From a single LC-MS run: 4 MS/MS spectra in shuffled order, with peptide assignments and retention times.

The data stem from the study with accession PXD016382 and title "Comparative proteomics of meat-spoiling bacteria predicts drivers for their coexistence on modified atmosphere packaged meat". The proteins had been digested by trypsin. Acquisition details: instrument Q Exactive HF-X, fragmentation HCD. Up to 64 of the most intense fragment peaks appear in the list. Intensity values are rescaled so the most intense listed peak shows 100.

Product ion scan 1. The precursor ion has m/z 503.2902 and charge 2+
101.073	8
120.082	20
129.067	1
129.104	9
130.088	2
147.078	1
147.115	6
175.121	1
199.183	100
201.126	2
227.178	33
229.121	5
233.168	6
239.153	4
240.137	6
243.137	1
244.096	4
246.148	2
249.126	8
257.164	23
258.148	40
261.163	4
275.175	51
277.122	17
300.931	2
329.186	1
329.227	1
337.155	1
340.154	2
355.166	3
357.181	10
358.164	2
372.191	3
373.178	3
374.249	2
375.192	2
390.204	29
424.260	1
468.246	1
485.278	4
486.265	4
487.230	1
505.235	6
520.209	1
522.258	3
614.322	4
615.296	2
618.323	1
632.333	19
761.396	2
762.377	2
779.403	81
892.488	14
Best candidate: LLFELDQK - confident
Fragment ions: 147.12 (y1 +K) | 275.18 (y2 +Q) | 390.20 (y3 +D) | 632.33 (y5 +EL) | 779.40 (y6 +F) | 892.49 (y7 +L) | 227.18 (b2 +LL) | 374.25 (b3 +F) | 129.10 (y1-H2O) | 130.09 (y1-NH3) | 257.16 (y2-H2O) | 258.15 (y2-NH3) | 372.19 (y3-H2O) | 373.18 (y3-NH3) | 486.27 (y4-NH3) | 614.32 (y5-H2O) | 761.40 (y6-H2O) | 762.38 (y6-NH3) | 485.28 (b4-H2O) | 199.18 (a2) | 201.13 (internal LD-CO) | 229.12 (internal LD) | 233.17 (internal LF-CO) | 243.14 (internal EL) | 244.10 (internal DQ) | 249.13 (internal FE-CO) | 261.16 (internal LF) | 277.12 (internal FE) | 340.15 (internal ELD-H2O) | 357.18 (internal LDQ) | 358.16 (internal ELD) | 505.24 (internal FELD) | 101.07 (Imm-Q) | 120.08 (Imm-F)
Recorded at 58.1 min

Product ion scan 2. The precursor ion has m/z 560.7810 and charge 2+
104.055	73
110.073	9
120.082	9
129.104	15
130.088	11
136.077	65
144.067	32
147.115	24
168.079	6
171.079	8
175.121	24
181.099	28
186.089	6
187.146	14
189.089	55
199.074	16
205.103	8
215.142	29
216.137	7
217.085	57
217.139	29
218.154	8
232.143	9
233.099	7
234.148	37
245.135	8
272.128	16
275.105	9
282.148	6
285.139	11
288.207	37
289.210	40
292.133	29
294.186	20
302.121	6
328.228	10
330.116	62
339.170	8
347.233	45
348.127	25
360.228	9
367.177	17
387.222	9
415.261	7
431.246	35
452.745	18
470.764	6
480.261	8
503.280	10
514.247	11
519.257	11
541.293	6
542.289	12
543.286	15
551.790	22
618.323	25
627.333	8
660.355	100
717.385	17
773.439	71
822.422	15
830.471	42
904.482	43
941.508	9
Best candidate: DTMITQHFK - confident
Fragment ions: 147.12 (y1 +K) | 294.19 (y2 +F) | 431.25 (y3 +H) | 660.36 (y5 +TQ) | 773.44 (y6 +I) | 387.22 (y6 2+) | 904.48 (y7 +M) | 452.75 (y7 2+) | 217.09 (b2 +DT) | 348.13 (b3 +M) | 129.10 (y1-H2O) | 130.09 (y1-NH3) | 541.29 (y4-H2O) | 199.07 (b2-H2O) | 330.12 (b3-H2O) | 189.09 (a2) | 187.15 (internal IT-CO) | 205.10 (internal TM-CO) | 215.14 (internal IT) | 217.14 (internal MI-CO) | 233.10 (internal TM) | 245.14 (internal MI) | 285.14 (internal HF) | 367.18 (internal TQH) | 480.26 (internal ITQH) | 514.25 (internal TQHF) | 104.06 (Imm-M) | 110.07 (Imm-H) | 120.08 (Imm-F)
Recorded at 41.3 min

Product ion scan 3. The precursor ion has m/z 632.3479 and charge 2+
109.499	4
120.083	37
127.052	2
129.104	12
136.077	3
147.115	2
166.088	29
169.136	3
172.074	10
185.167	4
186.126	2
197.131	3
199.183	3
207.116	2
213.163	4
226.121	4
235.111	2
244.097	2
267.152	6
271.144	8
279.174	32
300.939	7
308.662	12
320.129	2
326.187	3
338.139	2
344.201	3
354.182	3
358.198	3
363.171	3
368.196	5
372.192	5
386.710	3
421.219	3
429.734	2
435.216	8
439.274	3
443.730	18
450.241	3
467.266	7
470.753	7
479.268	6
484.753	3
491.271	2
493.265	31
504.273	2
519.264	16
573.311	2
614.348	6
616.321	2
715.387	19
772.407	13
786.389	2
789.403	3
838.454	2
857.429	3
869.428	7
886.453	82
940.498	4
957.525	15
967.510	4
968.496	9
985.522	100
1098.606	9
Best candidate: KAGDFPVGNVIF - confident
Fragment ions: 166.09 (y1 +F) | 279.17 (y2 +I) | 372.19 (b4) | 519.26 (b5 +F) | 616.32 (b6 +P) | 308.66 (b6 2+) | 715.39 (b7 +V) | 358.20 (b7 2+) | 772.41 (b8 +G) | 386.71 (b8 2+) | 886.45 (b9 +N) | 443.73 (b9 2+) | 985.52 (b10 +V) | 493.27 (b10 2+) | 1098.61 (b11 +I) | 354.18 (b4-H2O) | 869.43 (b9-NH3) | 435.22 (b9-NH3 2+) | 967.51 (b10-H2O) | 968.50 (b10-NH3) | 484.75 (b10-NH3 2+) | 491.27 (a5) | 957.53 (a10) | 169.14 (internal PV-CO) | 172.07 (internal GN) | 185.17 (internal VI-CO) | 197.13 (internal PV) | 213.16 (internal VI) | 244.10 (internal AGD) | 271.14 (internal VGN) | 320.13 (internal GDF) | 344.20 (internal FPV) | 368.20 (internal PVGN) | 467.27 (internal PVGNV) | 120.08 (Imm-F)
Recorded at 57.9 min

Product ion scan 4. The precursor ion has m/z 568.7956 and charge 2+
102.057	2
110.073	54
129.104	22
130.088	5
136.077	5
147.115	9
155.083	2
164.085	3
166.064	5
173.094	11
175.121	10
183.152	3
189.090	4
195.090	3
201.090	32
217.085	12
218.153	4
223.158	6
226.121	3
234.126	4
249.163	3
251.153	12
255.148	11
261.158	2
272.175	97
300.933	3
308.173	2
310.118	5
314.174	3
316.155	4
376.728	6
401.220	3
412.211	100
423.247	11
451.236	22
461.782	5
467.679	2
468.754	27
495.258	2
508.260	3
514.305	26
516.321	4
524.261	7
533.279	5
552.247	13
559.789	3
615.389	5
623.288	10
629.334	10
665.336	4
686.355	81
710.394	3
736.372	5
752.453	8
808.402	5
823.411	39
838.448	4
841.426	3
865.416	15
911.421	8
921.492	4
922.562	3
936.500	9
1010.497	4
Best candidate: AEIHGDIEPR - confident
Fragment ions: 175.12 (y1 +R) | 272.18 (y2 +P) | 401.22 (y3 +E) | 514.31 (y4 +I) | 629.33 (y5 +D) | 686.36 (y6 +G) | 823.41 (y7 +H) | 412.21 (y7 2+) | 936.50 (y8 +I) | 468.75 (y8 2+) | 533.28 (y9 2+ +E) | 201.09 (b2 +AE) | 314.17 (b3 +I) | 451.24 (b4 +H) | 508.26 (b5 +G) | 623.29 (b6 +D) | 736.37 (b7 +I) | 865.42 (b8 +E) | 255.15 (y2-NH3) | 173.09 (a2) | 559.79 (prec-H2O 2+) | 195.09 (internal HG) | 223.16 (internal IH-CO) | 251.15 (internal IH) | 310.12 (internal HGD) | 102.06 (Imm-E) | 110.07 (Imm-H)
Recorded at 32.3 min